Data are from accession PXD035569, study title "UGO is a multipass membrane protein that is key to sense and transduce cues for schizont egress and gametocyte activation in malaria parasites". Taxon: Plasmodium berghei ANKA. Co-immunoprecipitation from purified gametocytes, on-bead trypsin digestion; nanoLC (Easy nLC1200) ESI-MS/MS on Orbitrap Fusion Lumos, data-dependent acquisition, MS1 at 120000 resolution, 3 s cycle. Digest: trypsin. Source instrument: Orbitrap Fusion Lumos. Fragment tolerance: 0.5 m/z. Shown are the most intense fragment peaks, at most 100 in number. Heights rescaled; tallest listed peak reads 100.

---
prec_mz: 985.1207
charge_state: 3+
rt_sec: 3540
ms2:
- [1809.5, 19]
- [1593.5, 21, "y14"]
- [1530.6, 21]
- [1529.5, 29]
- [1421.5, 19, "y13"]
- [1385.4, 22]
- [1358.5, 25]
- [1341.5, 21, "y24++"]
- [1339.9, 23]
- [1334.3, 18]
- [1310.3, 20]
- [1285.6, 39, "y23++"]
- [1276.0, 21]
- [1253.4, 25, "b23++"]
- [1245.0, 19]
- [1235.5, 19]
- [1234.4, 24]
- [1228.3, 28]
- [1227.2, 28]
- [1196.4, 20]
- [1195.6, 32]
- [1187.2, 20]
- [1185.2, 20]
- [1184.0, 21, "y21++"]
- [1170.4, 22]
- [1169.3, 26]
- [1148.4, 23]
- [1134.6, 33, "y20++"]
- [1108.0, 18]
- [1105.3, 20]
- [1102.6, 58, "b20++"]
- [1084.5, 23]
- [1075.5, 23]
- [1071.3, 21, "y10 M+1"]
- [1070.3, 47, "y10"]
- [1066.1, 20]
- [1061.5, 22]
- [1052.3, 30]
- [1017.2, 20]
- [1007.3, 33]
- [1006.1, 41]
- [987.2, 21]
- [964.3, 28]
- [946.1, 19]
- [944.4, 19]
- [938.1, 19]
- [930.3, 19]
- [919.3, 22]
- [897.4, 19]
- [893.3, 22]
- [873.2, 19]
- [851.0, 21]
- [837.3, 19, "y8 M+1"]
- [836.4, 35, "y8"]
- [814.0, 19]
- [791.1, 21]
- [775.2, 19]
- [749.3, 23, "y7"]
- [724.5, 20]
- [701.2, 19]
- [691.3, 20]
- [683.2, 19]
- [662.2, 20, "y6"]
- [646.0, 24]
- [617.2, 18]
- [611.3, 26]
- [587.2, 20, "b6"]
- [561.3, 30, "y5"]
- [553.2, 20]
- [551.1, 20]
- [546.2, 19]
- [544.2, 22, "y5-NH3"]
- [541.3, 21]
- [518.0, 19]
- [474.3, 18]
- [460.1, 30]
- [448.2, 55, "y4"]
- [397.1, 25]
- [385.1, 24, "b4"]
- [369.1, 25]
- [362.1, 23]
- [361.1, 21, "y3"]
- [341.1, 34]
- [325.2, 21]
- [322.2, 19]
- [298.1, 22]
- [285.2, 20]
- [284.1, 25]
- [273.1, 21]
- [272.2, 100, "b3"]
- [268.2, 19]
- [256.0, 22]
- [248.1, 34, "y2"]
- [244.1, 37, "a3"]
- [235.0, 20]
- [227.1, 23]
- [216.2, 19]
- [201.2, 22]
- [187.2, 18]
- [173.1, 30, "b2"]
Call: DGVLDSVTDQDSKD[+57.0215]STYSM[+15.9949]SSTLSLTK
Conf.: 35%
Close rivals: DGVLDSVTD[+57.0215]QDSKDSTYSM[+15.9949]SSTLSLTK (prob. 20%); DGVLDSVTDQD[+57.0215]SKDSTYSM[+15.9949]SSTLSLTK (prob. 20%); DGVLDSVTDQDSK[+57.0215]DSTYSM[+15.9949]SSTLSLTK (prob. 10%); anything else (prob. 15%)